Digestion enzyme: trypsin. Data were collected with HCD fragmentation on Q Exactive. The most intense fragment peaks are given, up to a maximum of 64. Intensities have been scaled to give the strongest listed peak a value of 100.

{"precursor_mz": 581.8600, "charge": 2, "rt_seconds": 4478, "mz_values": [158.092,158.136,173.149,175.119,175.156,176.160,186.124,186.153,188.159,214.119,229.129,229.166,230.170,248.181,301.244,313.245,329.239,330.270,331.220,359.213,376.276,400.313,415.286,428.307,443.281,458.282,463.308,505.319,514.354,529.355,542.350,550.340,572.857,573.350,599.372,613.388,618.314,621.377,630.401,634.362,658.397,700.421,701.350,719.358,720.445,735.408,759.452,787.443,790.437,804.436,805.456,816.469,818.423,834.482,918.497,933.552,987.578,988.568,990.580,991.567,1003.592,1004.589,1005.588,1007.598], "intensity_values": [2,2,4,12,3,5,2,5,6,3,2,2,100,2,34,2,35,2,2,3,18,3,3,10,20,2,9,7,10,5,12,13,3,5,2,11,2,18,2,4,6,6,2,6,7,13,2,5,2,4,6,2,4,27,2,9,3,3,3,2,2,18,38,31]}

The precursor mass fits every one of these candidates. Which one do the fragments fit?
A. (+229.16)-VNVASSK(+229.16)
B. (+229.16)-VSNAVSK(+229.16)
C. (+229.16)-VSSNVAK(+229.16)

A. The b and y ion matches total 11 for A, 6 for B and 4 for C.

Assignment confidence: high, 99%
Identified fragments: NV-CO internal (186.12); NV internal (214.12); whole tag (230.17); a1 (301.24); b1 (329.24); y1 (376.28); a2 (415.29); b2 (443.28); y2 (463.31); a3 (514.35); b3 (542.35); y3 (550.34); precursor-H2O^2 (572.86); precursor-NH3^2 (573.35); b4 (613.39); y4 (621.38); b5 (700.42); y5 (720.45); y6 (834.48)